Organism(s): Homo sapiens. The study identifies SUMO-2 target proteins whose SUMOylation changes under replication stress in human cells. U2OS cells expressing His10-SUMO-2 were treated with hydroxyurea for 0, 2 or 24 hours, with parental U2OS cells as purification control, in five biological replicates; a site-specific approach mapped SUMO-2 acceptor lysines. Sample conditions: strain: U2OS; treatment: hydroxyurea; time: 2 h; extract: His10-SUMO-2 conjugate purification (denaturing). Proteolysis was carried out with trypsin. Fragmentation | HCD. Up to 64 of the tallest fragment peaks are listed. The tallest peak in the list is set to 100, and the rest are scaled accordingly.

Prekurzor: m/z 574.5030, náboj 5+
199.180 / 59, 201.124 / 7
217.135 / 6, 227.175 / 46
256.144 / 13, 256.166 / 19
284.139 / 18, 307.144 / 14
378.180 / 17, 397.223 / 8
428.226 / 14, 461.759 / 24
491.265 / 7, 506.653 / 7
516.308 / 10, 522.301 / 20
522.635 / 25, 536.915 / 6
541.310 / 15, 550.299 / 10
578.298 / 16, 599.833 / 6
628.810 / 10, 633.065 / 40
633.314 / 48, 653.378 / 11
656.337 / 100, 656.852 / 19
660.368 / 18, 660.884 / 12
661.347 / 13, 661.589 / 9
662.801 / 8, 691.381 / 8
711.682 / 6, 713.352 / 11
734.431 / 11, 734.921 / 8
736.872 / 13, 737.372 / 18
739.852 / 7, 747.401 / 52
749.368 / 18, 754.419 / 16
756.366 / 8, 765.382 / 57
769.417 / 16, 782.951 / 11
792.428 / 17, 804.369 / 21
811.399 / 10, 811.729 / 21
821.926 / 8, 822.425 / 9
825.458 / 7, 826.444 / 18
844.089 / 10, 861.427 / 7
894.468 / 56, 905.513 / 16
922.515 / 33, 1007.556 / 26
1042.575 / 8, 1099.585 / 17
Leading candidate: LLLPWLEARIHEGC[Carbamidomethyl]EEPATHNALAK
Confidence in the match: 0.90
Chemical formula: C128H202N36O37S
Precursor mass error: +1.2 ppm
Backbone bonds with an ion: 10 of 24
Residues whose order the peaks leave open: E7-E16, N21-K25
Annotated peaks: 199.180: a(2); 201.124: y(2)-NH3; 227.175: b(2); 256.166: int ALA; 397.223: int LPW; 461.759: y(9) 2+; 506.653: y(22) 5+; 516.308: y(5); 653.378: y(6); 711.682: y(19) 3+; 749.368: y(20) 3+; 754.419: y(7); 811.399: y(21) 3+; 811.729: y(21) 3+ 13C; 825.458: y(8); 922.515: y(9)